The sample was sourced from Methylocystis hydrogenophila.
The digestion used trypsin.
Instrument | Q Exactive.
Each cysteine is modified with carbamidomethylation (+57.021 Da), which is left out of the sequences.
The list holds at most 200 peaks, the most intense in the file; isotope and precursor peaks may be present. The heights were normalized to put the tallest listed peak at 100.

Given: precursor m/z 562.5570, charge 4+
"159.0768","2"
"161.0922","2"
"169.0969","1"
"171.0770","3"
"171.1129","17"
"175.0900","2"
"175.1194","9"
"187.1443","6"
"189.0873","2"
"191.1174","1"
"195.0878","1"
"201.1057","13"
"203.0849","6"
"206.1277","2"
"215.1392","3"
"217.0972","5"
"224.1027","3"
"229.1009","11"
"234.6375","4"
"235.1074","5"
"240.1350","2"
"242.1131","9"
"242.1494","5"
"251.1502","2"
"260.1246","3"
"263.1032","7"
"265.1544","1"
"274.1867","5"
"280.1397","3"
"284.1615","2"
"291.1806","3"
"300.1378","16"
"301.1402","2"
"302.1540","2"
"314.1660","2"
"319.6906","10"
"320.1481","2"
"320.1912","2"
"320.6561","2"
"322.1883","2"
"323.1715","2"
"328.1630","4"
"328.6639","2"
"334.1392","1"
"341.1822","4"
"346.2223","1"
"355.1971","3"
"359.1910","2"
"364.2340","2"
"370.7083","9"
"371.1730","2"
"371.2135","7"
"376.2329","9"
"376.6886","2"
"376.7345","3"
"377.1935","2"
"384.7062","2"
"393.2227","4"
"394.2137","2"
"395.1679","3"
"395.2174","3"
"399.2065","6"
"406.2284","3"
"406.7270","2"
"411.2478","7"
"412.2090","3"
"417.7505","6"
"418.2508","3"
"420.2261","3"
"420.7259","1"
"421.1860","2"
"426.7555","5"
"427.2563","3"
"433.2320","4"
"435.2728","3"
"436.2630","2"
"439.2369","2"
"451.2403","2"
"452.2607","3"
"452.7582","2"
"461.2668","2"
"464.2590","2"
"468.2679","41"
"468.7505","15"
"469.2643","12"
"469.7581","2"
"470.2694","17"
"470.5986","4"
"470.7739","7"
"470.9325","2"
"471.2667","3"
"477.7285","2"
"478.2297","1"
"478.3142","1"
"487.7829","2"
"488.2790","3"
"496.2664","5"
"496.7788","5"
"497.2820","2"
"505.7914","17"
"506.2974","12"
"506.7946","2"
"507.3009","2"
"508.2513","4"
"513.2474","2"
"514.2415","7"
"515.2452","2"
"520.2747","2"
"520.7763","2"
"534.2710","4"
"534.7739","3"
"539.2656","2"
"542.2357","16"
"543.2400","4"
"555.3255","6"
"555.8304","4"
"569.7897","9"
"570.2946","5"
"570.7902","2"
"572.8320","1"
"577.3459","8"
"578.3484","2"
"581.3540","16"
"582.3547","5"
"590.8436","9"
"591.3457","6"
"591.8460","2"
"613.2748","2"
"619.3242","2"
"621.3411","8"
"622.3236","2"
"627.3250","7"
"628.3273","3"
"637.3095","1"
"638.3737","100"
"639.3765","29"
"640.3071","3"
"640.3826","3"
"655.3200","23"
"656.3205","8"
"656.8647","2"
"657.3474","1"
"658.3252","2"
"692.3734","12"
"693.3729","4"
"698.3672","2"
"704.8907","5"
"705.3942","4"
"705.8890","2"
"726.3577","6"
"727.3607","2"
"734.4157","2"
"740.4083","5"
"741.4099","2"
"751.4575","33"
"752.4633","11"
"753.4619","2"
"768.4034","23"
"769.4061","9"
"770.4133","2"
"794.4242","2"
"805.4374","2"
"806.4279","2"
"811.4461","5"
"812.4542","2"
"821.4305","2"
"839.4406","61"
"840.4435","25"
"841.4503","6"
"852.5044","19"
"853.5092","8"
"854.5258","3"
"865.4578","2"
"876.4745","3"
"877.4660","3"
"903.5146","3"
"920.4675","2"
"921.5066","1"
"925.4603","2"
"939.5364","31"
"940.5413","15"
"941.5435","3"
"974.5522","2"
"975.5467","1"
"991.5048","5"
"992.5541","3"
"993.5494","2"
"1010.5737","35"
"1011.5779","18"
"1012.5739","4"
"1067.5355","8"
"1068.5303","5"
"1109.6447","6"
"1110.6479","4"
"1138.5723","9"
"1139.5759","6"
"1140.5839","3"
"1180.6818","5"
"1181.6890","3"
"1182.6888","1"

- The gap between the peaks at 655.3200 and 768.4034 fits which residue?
  Gap: 113.0834 | Match: leucine or isoleucine (L/I) | Residue mass: 113.0841

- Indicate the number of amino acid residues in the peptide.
  Length: 22 residues.

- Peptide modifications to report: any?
  No, there is none to report.

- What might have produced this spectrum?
  1) FDAAHLLAPMAVASTLGLGHVR (prob. 99%)

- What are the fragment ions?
  159.0768 -> int. AS | 161.0922 -> int. ST-CO | 169.0969 -> int. AP | 171.0770 -> int. ST-H2O | 171.1129 -> int. AV | 175.0900 -> int. MA-CO | 175.1194 -> y1 | 187.1443 -> int. TL-CO | 189.0873 -> int. ST | 195.0878 -> int. GH | 201.1057 -> int. PM-CO | 203.0849 -> int. MA | 206.1277 -> y3 2+ | 215.1392 -> int. TL | 229.1009 -> int. PM | 234.6375 -> y4 2+ | 235.1074 -> a2 | 242.1131 -> int. AST-H2O | 242.1494 -> int. AVA | 251.1502 -> int. HL | 260.1246 -> int. AST | 263.1032 -> b2 | 274.1867 -> y2 | 280.1397 -> int. AAH | 291.1806 -> y5 2+ | 300.1378 -> int. APM | 301.1402 -> int. APM iso1 | 302.1540 -> int. MAV | 319.6906 -> y6 2+ | 320.1912 -> y6 2+ iso1 | 322.1883 -> int. AHL | 328.1630 -> b6 2+ | 328.6639 -> b6 2+ iso1 | 334.1392 -> b3 | 359.1910 -> int. VAST | 364.2340 -> int. HLL | 371.1730 -> int. APMA | 376.2329 -> y7 2+ | 376.7345 -> y7 2+ iso1 | 384.7062 -> b7 2+ | 393.2227 -> int. AAHL | 395.1679 -> int. DAAH | 399.2065 -> int. PMAV | 411.2478 -> y3 | 417.7505 -> y8-H2O 2+ | 418.2508 -> y8-H2O 2+ iso1 | 420.2261 -> b8 2+ | 420.7259 -> b8 2+ iso1 | 426.7555 -> y8 2+ | 427.2563 -> y8 2+ iso1 | 435.2728 -> int. AHLL | 451.2403 -> y4-NH3 | 461.2668 -> y9-H2O 2+ | 468.2679 -> y4 | 468.7505 -> b9 2+ | 470.2694 -> y9 2+ | 470.7739 -> y9 2+ iso1 | 505.7914 -> y10 2+ | 506.2974 -> y10 2+ iso1 | 506.7946 -> y10 2+ iso2 | 507.3009 -> y10 2+ iso3 | 514.2415 -> a5 | 515.2452 -> a5 iso1 | 534.2710 -> b10 2+ | 534.7739 -> b10 2+ iso1 | 542.2357 -> b5 | 543.2400 -> b5 iso1 | 555.3255 -> y11 2+ | 555.8304 -> y11 2+ iso1 | 569.7897 -> b11 2+ | 570.2946 -> b11 2+ iso1 | 581.3540 -> y5 | 582.3547 -> y5 iso1 | 590.8436 -> y12 2+ | 591.3457 -> y12 2+ iso1 | 591.8460 -> y12 2+ iso2 | 619.3242 -> b12 2+ | 621.3411 -> y6-NH3 | 627.3250 -> a6 | 628.3273 -> a6 iso1 | 637.3095 -> b6-H2O | 638.3737 -> y6 | 639.3765 -> y6 iso1 | 640.3826 -> y6 iso2 | 655.3200 -> b6 | 656.3205 -> b6 iso1 | 704.8907 -> y14 2+ | 705.3942 -> y14 2+ iso1 | 740.4083 -> y15 2+ | 751.4575 -> y7 | 752.4633 -> y7 iso1 | 753.4619 -> y7 iso2 | 768.4034 -> b7 | 769.4061 -> b7 iso1 | 770.4133 -> b7 iso2 | 811.4461 -> a8 | 812.4542 -> a8 iso1 | 821.4305 -> b8-H2O | 839.4406 -> b8 | 840.4435 -> b8 iso1 | 841.4503 -> b8 iso2 | 852.5044 -> y8 | 853.5092 -> y8 iso1 | 939.5364 -> y9 | 940.5413 -> y9 iso1 | 941.5435 -> y9 iso2 | 1010.5737 -> y10 | 1011.5779 -> y10 iso1 | 1012.5739 -> y10 iso2 | 1067.5355 -> b10 | 1068.5303 -> b10 iso1 | 1109.6447 -> y11 | 1110.6479 -> y11 iso1 | 1138.5723 -> b11 | 1139.5759 -> b11 iso1 | 1140.5839 -> b11 iso2 | 1180.6818 -> y12 | 1181.6890 -> y12 iso1 | 1182.6888 -> y12 iso2

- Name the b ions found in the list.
  b2, b3, b5, b6, b7, b8, b9, b10, b11 and b12.

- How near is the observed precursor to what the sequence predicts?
  Taking 562.5571 as the calculated m/z, the error equals -0.2 ppm.

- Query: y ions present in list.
  y1, y2, y3, y4, y5, y6, y7, y8, y9, y10, y11, y12, y14 and y15.